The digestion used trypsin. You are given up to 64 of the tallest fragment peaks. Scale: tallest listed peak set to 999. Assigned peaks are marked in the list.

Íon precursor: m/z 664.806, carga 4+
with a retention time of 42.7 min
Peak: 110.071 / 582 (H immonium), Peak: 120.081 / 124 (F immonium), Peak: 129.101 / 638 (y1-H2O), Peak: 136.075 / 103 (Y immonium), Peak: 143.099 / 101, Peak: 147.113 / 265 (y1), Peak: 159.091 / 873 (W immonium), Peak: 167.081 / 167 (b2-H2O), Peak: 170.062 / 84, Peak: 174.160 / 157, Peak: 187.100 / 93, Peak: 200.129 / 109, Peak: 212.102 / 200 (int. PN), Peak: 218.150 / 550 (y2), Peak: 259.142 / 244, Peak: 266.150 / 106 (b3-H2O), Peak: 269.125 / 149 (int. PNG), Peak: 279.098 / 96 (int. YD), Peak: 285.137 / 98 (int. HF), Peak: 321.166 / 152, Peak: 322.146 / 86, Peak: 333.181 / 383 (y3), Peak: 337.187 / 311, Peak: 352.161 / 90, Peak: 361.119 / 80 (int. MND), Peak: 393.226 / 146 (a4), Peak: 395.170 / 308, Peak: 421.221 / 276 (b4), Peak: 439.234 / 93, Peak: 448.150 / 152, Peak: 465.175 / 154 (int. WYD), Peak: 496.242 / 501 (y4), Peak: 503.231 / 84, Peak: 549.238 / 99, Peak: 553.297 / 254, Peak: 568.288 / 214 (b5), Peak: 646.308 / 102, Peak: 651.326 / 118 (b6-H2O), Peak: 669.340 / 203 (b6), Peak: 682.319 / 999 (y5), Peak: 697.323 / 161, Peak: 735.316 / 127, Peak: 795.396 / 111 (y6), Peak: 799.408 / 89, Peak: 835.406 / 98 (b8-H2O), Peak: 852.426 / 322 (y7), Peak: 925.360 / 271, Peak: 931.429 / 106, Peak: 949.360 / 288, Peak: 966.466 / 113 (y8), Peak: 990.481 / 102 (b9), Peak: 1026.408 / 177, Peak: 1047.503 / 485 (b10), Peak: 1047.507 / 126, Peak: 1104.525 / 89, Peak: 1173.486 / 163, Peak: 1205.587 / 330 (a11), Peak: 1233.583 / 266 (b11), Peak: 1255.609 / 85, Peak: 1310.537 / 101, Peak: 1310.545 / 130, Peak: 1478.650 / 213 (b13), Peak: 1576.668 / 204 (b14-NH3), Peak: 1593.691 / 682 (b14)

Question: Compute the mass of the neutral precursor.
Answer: 2655.195 Da, calculated as (m/z − 1.00728) × 4.

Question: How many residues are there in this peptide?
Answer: Number of residues: 23.

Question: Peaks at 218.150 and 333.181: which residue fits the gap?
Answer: Peak-to-peak difference 115.031; matches aspartate (D), residue mass 115.027.

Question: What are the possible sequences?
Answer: PSVHFTPSHGWMNDPNGLWYDAK
Estimated probability: 99%

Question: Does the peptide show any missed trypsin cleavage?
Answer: Count: 0.

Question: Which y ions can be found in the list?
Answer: y1, y2, y3, y4, y5, y6, y7 and y8.